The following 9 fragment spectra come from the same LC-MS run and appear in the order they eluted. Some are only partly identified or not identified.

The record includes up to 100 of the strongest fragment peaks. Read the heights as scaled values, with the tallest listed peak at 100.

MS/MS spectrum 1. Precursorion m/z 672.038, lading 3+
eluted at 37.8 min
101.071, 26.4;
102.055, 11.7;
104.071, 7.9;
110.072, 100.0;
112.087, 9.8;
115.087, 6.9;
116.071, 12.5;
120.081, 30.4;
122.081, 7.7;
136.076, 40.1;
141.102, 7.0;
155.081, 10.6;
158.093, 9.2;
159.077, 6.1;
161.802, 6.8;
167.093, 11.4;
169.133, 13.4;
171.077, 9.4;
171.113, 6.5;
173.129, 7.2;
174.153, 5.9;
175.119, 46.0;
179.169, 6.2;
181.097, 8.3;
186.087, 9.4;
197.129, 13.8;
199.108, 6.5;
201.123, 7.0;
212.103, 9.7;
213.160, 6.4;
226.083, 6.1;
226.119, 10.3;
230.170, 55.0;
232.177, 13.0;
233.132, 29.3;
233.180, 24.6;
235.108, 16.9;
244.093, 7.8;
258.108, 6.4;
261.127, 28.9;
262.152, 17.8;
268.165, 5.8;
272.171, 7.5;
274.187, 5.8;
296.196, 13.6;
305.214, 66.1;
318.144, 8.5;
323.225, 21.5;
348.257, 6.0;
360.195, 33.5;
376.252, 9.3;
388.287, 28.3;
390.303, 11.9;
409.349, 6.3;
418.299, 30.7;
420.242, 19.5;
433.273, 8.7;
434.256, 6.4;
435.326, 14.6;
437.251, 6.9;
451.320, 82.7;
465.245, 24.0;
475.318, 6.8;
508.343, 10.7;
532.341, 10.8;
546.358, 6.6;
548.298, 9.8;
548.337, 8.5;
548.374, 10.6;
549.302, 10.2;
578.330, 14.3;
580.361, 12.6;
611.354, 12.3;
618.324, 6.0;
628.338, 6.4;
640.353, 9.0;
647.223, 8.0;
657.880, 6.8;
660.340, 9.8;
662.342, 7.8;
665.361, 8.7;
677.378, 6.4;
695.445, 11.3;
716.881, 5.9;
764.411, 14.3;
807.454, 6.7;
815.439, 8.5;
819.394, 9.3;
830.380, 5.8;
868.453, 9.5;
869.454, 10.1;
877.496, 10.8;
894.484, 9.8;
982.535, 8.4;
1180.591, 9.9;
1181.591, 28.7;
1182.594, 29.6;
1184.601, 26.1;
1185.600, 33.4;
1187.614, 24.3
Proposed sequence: unassigned

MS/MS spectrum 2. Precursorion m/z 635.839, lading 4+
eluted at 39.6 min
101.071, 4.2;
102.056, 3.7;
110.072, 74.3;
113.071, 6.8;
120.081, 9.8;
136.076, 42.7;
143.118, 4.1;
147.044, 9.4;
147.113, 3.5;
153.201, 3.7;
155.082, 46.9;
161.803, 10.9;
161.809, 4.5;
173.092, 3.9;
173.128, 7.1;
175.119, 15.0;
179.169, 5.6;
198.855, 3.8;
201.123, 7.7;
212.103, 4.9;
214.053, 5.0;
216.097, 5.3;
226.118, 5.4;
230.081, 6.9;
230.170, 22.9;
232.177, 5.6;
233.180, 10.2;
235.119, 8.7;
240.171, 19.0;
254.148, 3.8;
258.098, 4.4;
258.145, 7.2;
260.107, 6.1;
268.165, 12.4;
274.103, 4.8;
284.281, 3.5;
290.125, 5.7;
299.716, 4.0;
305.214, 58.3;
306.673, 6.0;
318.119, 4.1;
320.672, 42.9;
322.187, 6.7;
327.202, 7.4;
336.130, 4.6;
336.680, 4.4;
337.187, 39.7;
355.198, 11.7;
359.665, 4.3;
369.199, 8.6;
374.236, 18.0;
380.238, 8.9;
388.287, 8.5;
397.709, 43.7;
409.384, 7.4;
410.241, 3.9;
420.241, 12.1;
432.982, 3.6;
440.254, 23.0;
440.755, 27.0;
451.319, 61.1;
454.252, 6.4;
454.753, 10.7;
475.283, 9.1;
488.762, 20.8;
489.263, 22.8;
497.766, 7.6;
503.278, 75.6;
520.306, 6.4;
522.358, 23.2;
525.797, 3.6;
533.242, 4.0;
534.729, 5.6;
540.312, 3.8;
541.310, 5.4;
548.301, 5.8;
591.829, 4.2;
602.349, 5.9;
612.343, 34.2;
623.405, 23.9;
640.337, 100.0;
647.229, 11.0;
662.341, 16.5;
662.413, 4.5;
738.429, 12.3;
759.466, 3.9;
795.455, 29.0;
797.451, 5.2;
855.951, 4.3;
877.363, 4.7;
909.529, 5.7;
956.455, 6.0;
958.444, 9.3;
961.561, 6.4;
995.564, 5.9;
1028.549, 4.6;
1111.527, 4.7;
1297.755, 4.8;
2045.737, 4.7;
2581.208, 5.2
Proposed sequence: unassigned

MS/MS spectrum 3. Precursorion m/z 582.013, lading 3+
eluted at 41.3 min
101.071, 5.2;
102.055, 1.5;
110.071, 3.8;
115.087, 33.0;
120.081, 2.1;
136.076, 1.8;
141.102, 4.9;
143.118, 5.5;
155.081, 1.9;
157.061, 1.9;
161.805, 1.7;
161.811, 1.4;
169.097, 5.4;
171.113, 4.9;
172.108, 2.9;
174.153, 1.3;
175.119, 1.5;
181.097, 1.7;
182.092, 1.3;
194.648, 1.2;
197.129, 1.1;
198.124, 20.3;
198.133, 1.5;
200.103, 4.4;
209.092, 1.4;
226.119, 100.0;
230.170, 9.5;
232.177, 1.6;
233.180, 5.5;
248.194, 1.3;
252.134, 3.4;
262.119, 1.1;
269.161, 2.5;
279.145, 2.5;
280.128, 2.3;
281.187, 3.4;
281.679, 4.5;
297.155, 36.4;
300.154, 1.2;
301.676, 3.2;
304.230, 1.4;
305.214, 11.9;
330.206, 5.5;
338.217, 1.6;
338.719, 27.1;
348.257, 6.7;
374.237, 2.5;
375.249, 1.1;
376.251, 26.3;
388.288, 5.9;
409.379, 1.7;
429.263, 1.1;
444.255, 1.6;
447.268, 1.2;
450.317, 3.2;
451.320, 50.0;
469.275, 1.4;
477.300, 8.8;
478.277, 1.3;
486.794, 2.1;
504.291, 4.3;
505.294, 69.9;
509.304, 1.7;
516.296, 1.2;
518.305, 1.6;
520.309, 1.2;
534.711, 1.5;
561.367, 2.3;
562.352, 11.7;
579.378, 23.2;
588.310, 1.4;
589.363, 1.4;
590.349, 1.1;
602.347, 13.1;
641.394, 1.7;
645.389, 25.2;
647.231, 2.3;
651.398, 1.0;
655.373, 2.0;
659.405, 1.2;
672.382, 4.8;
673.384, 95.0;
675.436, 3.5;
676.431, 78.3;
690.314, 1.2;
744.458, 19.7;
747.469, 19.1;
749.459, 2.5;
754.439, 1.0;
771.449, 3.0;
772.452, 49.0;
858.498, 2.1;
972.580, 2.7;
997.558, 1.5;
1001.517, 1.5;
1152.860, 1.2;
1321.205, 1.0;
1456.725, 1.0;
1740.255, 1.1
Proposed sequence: (tmtpro)-AEPAVPQAPQK(tmtpro)
Certainty: 0.99
Ions assigned:
  101.07 Q immonium
  102.06 E immonium
  141.10 int PA-CO
  143.12 int AV-CO
  169.10 int PA
  171.11 int AV
  172.11 int QA-CO
  197.13 int VP
  198.12 int PQ-CO
  200.10 int QA
  226.12 int PQ
  281.68 y2-NH3^2
  297.16 int PQA
  305.21 tag ion
  330.21 y3-NH3^2
  338.72 y3^2
  348.26 a1
  374.24 y4^2
  376.25 b1
  451.32 y1
  477.30 a2
  478.28 y6-NH3^2
  486.79 y6^2
  505.29 b2
  561.37 y2-H2O
  562.35 y2-NH3
  579.38 y2
  602.35 b3
  645.39 a4
  655.37 b4-H2O
  659.41 y3-NH3
  673.38 b4
  676.43 y3
  744.46 a5
  747.47 y4
  754.44 b5-H2O
  772.45 b5
  858.50 y5-NH3
  972.58 y6
  997.56 b7

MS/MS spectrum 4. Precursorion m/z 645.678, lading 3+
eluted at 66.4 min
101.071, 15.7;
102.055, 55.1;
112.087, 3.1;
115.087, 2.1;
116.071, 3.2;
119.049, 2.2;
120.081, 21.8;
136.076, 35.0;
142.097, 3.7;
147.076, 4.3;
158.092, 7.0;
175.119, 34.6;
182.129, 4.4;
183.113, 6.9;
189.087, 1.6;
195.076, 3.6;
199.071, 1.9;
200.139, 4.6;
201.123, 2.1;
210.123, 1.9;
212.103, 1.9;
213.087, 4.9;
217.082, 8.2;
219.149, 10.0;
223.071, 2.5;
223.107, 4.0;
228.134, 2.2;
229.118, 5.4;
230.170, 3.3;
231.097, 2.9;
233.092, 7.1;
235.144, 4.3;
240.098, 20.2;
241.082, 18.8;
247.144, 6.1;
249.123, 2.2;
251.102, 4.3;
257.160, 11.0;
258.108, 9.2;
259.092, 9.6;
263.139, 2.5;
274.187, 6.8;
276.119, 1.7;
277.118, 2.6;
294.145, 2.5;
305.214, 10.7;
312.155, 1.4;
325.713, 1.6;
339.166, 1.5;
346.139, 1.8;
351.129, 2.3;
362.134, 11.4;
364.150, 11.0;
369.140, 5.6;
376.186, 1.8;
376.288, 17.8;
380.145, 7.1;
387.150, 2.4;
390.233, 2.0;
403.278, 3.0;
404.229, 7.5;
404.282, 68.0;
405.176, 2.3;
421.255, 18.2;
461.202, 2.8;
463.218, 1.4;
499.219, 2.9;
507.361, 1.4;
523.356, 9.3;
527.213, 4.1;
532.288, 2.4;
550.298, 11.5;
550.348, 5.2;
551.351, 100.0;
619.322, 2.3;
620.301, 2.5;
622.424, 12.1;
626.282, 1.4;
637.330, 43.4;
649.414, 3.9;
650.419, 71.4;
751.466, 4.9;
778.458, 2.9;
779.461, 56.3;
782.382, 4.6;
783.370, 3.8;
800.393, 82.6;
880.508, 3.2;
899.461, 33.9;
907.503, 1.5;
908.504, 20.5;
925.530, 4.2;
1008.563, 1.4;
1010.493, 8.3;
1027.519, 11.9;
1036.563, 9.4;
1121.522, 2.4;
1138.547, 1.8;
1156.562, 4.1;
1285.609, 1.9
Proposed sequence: (tmtpro)-VFVEEQVYSEFVR
Certainty: 0.99
Ions assigned:
  101.07 Q immonium
  102.06 E immonium
  112.09 R-NH3 immonium
  120.08 F immonium
  136.08 Y immonium
  158.09 y1-NH3
  175.12 y1
  189.09 int SE-CO
  199.07 int SE-H2O
  200.14 int QV-CO
  201.12 int VE-CO
  217.08 int SE
  219.15 int FV-CO
  223.11 int YS-CO
  228.13 int QV
  229.12 int VE
  231.10 int EE-CO
  233.09 int YS-H2O
  235.14 int VY-CO
  240.10 int EQ-H2O
  241.08 int EE-H2O
  247.14 int FV
  249.12 int EF-CO
  251.10 int YS
  257.16 y2-NH3
  258.11 int EQ
  259.09 int EE
  263.14 int VY
  274.19 y2
  277.12 int EF
  305.21 tag ion
  346.14 int SEF-H2O
  362.13 int YSE-H2O
  364.15 int SEF
  369.14 int EEQ-H2O
  376.19 int FVE
  376.29 a1
  380.15 int YSE
  387.15 int EEQ
  404.23 y3-NH3
  404.28 b1
  421.26 y3
  463.22 int SEFV
  523.36 a2
  527.21 int YSEF
  532.29 y4-H2O
  550.30 y4
  551.35 b2
  619.32 y5-H2O
  620.30 y5-NH3
  622.42 a3
  637.33 y5
  650.42 b3
  751.47 a4
  779.46 b4
  782.38 y6-H2O
  783.37 y6-NH3
  800.39 y6
  880.51 a5
  899.46 y7
  908.50 b5
  1008.56 a6
  1010.49 y8-NH3
  1027.52 y8
  1036.56 b6
  1138.55 y9-H2O
  1156.56 y9
  1285.61 y10

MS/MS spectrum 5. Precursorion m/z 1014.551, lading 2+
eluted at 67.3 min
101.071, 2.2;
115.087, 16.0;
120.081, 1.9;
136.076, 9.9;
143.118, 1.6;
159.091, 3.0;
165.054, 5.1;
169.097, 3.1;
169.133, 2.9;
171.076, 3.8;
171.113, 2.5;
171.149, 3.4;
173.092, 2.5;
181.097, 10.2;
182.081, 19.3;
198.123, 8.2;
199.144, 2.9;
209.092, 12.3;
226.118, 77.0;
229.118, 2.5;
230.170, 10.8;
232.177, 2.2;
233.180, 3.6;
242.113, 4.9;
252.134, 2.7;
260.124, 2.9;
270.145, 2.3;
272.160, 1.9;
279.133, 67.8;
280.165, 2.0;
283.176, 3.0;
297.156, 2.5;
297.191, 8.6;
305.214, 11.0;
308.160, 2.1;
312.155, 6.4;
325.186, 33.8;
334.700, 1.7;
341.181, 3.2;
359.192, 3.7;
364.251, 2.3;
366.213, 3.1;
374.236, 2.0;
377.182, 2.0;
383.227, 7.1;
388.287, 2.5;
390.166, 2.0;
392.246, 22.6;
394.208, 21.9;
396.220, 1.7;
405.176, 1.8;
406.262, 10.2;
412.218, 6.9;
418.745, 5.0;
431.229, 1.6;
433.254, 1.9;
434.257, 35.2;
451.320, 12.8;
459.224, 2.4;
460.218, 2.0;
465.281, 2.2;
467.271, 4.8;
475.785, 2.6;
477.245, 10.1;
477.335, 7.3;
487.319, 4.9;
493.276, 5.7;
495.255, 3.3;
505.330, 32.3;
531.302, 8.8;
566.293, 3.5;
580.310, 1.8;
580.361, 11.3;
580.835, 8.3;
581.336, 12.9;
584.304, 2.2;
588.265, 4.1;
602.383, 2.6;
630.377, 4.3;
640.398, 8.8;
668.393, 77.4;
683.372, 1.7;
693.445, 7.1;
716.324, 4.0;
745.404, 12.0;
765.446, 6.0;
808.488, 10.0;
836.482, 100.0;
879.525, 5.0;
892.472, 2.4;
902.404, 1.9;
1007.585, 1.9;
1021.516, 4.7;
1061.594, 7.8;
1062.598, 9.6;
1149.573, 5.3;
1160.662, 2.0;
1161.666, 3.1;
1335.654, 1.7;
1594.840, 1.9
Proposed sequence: (tmtpro)-EPVDFEQWIEK(tmtpro)
Certainty: 0.90
Ions assigned:
  101.07 Q immonium
  120.08 F immonium
  159.09 W immonium
  305.21 tag ion
  406.26 a1
  434.26 b1
  451.32 y1
  580.36 y2
  602.38 a3
  630.38 b3
  693.45 y3
  745.40 b4
  879.53 y4
  892.47 b5
  1007.59 y5
  1021.52 b6
  1149.57 b7
  1335.65 b8
  1594.84 y10

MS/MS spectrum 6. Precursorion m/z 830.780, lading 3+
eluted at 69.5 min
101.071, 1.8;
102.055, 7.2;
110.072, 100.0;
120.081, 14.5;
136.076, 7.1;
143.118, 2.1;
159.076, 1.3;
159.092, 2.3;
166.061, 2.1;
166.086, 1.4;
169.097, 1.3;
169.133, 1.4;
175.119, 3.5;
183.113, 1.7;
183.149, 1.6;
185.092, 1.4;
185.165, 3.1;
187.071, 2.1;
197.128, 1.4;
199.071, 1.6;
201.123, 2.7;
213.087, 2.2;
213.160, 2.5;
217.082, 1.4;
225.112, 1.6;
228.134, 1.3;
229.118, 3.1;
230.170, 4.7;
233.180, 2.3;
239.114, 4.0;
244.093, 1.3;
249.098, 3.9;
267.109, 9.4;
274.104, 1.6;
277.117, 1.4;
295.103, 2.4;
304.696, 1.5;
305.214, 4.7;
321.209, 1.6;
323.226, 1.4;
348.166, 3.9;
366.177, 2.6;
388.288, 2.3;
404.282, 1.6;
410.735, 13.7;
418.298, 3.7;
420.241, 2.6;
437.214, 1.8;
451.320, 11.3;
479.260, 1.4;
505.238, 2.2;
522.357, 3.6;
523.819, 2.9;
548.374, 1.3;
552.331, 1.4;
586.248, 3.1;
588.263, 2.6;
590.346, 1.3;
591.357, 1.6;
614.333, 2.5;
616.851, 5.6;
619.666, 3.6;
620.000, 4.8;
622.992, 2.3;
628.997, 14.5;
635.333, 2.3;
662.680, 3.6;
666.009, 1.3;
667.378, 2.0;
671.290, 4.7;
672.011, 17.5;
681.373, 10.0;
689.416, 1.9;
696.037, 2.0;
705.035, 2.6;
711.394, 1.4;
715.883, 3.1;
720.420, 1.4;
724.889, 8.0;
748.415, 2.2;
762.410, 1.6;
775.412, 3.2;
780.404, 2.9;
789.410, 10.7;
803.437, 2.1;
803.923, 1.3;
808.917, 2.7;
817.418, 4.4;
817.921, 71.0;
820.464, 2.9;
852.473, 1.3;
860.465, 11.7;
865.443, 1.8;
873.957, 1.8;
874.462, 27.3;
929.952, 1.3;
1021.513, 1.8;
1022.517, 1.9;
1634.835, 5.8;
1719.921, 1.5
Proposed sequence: unassigned

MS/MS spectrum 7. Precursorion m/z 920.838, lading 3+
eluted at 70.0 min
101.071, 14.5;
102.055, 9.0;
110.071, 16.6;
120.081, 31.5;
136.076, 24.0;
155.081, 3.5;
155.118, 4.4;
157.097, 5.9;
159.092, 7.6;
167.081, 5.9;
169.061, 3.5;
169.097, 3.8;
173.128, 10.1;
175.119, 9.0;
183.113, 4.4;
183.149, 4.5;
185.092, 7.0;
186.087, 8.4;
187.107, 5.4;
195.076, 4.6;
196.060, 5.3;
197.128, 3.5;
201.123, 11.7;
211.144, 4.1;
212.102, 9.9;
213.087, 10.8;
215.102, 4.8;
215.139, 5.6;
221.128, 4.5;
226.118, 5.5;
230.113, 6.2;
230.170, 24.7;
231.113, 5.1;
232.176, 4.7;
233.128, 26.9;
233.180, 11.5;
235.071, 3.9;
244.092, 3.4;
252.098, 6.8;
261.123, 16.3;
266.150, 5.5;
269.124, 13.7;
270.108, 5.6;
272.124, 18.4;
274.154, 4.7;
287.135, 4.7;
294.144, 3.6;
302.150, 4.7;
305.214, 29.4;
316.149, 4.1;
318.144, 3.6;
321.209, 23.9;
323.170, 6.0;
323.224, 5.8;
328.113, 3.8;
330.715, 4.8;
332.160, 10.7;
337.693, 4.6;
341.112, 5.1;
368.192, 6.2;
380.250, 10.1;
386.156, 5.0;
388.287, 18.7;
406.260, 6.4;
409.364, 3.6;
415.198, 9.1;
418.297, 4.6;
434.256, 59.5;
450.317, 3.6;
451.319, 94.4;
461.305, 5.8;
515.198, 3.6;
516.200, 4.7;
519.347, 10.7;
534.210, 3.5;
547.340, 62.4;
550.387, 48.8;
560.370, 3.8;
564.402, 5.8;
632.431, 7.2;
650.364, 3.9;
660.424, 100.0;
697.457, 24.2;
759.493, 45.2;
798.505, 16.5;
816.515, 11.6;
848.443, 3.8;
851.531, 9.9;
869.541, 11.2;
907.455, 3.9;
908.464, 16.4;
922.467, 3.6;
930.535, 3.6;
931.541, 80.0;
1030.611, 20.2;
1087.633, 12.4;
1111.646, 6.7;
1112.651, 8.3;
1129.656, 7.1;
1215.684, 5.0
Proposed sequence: no confident match

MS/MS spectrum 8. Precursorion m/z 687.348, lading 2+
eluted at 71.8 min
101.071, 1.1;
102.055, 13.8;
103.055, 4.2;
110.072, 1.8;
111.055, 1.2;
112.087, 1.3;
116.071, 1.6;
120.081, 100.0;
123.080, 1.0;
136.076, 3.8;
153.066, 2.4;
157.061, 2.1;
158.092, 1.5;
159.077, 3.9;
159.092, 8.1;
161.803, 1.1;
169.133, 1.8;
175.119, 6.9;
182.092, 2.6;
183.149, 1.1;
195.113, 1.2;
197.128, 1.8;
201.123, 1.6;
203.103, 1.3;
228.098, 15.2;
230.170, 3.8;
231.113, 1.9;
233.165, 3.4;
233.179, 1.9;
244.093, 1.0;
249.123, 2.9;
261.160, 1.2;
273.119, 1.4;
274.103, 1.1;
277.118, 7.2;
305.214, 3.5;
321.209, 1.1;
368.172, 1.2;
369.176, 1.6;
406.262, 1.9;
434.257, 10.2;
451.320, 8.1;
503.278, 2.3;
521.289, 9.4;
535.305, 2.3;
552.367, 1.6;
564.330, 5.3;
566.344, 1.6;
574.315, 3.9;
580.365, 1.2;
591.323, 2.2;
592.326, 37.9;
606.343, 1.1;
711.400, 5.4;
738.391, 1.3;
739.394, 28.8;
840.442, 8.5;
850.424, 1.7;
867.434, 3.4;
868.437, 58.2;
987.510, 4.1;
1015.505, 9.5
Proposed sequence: no confident match

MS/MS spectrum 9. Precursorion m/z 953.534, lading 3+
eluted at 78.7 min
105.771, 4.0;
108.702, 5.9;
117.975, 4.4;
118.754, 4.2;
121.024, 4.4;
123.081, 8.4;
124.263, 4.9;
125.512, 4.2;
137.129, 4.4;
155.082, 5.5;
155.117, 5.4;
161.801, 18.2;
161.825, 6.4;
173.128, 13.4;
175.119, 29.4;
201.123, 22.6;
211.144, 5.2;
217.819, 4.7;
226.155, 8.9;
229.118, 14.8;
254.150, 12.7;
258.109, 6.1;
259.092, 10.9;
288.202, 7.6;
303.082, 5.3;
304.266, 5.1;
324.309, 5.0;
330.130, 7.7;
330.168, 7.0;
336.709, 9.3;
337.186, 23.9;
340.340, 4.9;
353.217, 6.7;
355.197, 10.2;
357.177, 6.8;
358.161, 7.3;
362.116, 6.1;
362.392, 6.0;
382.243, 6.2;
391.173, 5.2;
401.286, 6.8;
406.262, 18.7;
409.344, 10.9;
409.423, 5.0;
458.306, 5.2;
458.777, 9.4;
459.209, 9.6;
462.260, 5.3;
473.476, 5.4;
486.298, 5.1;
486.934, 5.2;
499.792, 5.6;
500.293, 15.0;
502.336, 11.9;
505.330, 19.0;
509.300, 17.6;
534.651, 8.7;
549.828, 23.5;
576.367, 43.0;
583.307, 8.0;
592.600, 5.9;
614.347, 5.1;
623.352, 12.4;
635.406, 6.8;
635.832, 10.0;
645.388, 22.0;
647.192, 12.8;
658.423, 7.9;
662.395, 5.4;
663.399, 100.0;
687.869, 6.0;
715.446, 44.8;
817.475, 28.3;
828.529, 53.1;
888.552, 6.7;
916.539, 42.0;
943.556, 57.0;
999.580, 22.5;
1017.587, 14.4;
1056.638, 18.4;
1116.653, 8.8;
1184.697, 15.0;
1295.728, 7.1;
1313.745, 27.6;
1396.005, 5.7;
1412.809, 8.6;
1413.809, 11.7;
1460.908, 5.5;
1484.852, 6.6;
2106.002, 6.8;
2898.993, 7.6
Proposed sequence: no reliable match

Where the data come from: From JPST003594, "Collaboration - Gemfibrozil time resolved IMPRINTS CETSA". Organism(s): Homo sapiens. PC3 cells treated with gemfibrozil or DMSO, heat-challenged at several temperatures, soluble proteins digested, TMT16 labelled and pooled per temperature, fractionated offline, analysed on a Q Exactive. Conditions of this sample: strain: PC3; fraction: 8. The digestion used trypsin. Peptides were fragmented with HCD and the spectra were recorded on Q Exactive.